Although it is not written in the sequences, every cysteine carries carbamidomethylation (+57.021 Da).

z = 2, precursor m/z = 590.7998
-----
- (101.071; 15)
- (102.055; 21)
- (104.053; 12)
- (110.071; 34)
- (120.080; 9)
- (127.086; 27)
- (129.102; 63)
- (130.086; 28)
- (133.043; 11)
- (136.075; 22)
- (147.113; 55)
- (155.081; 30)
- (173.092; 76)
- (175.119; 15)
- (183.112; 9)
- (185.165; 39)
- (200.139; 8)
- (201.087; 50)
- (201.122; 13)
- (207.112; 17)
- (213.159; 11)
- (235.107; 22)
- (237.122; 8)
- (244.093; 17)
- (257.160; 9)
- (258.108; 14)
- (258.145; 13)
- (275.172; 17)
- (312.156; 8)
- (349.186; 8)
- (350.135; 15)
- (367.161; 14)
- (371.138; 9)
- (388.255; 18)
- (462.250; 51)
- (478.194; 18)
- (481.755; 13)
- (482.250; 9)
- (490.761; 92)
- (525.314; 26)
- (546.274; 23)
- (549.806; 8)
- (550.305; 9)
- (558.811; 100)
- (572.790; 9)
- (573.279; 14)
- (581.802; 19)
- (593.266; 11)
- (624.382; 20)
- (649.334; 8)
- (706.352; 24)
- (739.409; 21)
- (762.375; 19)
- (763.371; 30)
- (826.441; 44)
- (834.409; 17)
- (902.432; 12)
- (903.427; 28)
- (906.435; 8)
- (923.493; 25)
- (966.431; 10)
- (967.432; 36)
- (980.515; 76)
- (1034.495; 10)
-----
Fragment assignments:
101.071 immonium Q
102.055 immonium E
110.071 immonium H
127.086 GP-CO internal
129.102 y1-H2O
130.086 y1-NH3
147.113 y1
155.081 GP internal
173.092 a2
201.087 b2
257.160 y2-H2O
258.108 b3
258.145 y2-NH3
275.172 y2
388.255 y3
462.250 y8(2+)
481.755 y9-H2O(2+)
482.250 y9-NH3(2+)
490.761 y9(2+)
525.314 y4
546.274 y10-H2O(2+)
624.382 y5
649.334 PSDVHL internal
739.409 y6
826.441 y7
906.435 b9
923.493 y8
980.515 y9
1034.495 b10
Possible sequences: {"AEGPSDVHLQK": "confident"}
PTMs: none
Calculated monoisotopic mass: 1179.5884 Da
Matched intensity: 59%
Backbone bonds with an ion: 9 of 10
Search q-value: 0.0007

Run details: The peptides come from proteins digested with trypsin. Instrument: Orbitrap Exploris 480; fragmentation: HCD.